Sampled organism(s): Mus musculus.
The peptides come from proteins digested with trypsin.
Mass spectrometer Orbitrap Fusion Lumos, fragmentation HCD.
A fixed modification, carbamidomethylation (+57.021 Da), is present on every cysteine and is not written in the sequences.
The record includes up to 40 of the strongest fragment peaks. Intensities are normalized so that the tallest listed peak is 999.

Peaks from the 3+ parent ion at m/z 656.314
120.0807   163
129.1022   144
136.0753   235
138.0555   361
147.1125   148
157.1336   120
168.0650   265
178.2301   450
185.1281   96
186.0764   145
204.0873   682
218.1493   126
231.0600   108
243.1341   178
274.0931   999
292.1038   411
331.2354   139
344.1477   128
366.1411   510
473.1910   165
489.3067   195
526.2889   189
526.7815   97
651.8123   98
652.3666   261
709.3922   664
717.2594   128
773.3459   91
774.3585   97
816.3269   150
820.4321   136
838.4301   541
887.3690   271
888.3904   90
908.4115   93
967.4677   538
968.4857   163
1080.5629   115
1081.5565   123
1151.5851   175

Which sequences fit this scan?
DDLEDEVALEEGYSALAK
Confidence: firm, 99%

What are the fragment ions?
129.10,y(1)-H2O
136.08,Imm-Y
147.11,y(1)
157.13,int AL-CO
185.13,int AL
218.15,y(2)
231.06,b(2)
243.13,int LE
331.24,y(3)
344.15,b(3)
473.19,b(4)
489.31,y(5)
652.37,y(6)
709.39,y(7)
717.26,b(6)
816.33,b(7)
820.43,y(8)-H2O
838.43,y(8)
887.37,b(8)
967.47,y(9)
1080.56,y(10)
1151.59,y(11)

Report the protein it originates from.
Proenkephalin-B (Pdyn, O35852), residues 81 to 98.